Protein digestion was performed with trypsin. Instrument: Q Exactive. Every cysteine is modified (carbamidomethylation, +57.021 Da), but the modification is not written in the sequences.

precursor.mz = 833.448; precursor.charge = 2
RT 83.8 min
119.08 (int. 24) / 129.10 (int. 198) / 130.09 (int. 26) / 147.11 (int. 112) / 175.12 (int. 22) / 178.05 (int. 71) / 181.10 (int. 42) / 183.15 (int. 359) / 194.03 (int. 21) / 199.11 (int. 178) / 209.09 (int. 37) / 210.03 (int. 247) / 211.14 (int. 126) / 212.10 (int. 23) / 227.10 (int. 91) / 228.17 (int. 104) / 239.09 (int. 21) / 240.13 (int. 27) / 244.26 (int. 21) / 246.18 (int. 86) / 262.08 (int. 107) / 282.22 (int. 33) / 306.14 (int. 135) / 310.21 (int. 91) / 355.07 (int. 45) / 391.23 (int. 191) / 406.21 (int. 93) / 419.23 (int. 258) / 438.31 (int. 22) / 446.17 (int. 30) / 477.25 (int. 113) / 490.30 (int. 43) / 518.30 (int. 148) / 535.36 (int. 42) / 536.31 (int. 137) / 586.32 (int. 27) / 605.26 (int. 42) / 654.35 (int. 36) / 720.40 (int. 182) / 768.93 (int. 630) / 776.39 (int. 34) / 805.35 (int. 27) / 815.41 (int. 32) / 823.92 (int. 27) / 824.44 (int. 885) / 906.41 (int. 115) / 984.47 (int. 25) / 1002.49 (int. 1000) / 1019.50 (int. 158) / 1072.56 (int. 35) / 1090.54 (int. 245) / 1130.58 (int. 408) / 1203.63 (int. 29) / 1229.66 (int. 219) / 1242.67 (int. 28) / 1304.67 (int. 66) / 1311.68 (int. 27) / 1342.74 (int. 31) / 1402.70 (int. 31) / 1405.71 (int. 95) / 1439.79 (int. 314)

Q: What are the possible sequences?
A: EPPIVKPEEAVACVK
P(correct): 99%

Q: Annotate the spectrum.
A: 129.10 (y1-H2O) | 130.09 (y1-NH3) | 147.11 (y1) | 183.15 (internal PI-CO) | 199.11 (a2) | 209.09 (b2-H2O) | 211.14 (internal PI) | 227.10 (b2) | 228.17 (y2-H2O) | 246.18 (y2) | 306.14 (b3-H2O) | 310.21 (internal PIV) | 406.21 (y3) | 419.23 (b4-H2O) | 438.31 (internal PIVK) | 477.25 (y4) | 518.30 (b5-H2O) | 535.36 (internal PPIVK) | 536.31 (b5) | 586.32 (b11-H2O²⁺) | 720.40 (y13²⁺) | 768.93 (y14²⁺) | 776.39 (y7) | 824.44 (p-H2O²⁺) | 984.47 (y9-H2O) | 1002.49 (y9) | 1072.56 (b10-H2O) | 1130.58 (y10) | 1229.66 (y11) | 1242.67 (b12-H2O) | 1342.74 (y12) | 1402.70 (b13-H2O) | 1439.79 (y13)
Probable second peptide in the scan: TCTTLALTTVDNNDK, 2+, precursor 833.90. Ions: 262.08 (b2) | 906.41 (y8) | 1019.50 (y9) | 1090.54 (y10) | 1304.67 (y12) | 1405.71 (y13)